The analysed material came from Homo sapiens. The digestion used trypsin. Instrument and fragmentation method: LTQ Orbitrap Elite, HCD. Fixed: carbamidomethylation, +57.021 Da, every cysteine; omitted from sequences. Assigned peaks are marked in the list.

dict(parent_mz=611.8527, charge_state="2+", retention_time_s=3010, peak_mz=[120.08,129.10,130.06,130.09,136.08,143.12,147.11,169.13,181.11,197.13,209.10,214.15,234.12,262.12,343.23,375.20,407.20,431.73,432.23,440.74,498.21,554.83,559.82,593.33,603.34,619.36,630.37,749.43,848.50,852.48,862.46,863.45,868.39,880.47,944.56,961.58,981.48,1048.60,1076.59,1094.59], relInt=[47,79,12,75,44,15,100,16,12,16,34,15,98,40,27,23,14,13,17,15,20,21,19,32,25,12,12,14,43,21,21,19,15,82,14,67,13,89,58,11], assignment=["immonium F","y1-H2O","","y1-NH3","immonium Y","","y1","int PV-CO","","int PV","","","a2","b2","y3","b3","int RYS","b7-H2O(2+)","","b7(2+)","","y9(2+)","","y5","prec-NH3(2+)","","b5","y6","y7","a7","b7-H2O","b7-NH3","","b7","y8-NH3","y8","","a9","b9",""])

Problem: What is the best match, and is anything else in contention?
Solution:
- NFLVRYSPVK - 0.99